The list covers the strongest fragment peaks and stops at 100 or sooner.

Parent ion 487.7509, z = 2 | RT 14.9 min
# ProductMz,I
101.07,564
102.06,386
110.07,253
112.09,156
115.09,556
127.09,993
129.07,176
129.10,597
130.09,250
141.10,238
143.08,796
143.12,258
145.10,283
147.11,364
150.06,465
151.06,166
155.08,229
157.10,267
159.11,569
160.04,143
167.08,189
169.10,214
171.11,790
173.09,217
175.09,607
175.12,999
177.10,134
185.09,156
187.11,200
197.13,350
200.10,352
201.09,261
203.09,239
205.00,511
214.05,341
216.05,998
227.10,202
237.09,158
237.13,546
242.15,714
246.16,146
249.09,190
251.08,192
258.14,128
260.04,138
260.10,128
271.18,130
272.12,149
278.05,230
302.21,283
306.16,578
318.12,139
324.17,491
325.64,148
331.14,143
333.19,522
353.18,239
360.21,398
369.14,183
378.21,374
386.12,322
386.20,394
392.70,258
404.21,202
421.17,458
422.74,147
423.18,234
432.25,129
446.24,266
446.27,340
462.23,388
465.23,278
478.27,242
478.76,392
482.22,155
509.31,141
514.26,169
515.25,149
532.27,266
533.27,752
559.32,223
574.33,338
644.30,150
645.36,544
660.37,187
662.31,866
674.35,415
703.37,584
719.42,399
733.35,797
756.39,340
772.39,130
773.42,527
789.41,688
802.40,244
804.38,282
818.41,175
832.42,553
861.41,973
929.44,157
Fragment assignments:
- imm. E, 102.06
- imm. R-NH3, 112.09
- a2, 143.12
- b2, 171.11
- y1, 175.12
- int GAA, 200.10
- b3, 242.15
- int AAE, 272.12
- y4, 462.23
- y5, 533.27
- y6-H2O, 644.30
- y6, 662.31
- y7, 733.35
- y8, 804.38
- y9, 861.41
Hits:
1) LGAAEASAER - 0.99
Mods: none | Molecular formula: C39H67N13O16 | Error: +4.5 ppm | Share of listed intensity explained: 23% | From protein: Isoform 7 of Wilms tumor protein (WT1, P19544-7) | Measured neutral mass: 973.487 Da

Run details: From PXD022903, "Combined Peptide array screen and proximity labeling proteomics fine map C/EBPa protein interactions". The sample was sourced from Homo sapiens. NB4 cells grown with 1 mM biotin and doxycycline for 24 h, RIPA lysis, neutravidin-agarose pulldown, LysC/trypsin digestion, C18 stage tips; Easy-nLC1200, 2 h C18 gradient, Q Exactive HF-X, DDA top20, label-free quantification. Enzyme: trypsin. Which fragmentation method? HCD.